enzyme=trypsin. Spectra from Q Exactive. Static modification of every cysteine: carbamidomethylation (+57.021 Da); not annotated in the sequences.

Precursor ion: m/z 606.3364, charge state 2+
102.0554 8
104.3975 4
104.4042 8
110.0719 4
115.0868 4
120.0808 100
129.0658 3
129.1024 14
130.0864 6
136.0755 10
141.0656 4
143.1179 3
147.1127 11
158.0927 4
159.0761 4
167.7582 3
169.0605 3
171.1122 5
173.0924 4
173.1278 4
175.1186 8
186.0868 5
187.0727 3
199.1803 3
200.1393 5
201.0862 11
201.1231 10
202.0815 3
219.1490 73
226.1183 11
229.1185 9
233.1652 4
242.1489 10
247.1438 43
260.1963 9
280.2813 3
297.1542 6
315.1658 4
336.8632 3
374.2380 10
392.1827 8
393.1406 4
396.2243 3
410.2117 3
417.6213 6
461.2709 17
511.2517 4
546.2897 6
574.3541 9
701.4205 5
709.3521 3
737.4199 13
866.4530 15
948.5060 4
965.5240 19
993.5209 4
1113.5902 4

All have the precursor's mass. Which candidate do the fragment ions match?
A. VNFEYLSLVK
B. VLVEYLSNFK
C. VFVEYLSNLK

Option C. Tally of matched b and y ions: 1 for A, 1 for B and 9 for C.

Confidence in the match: 99%
Peaks accounted for: 147.1127 -> y1, 260.1963 -> y2, 374.2380 -> y3, 461.2709 -> y4, 574.3541 -> y5, 737.4199 -> y6, 866.4530 -> y7, 965.5240 -> y8, 247.1438 -> b2, 129.1024 -> y1-H2O, 130.0864 -> y1-NH3, 948.5060 -> y8-NH3, 219.1490 -> a2, 173.1278 -> internal-LS-CO, 201.1231 -> internal-LS, 202.0815 -> internal-SN, 229.1185 -> internal-VE, 297.1542 -> internal-LSN-H2O, 315.1658 -> internal-LSN, 392.1827 -> internal-VEY, 102.0554 -> imm. E, 120.0808 -> imm. F, 136.0755 -> imm. Y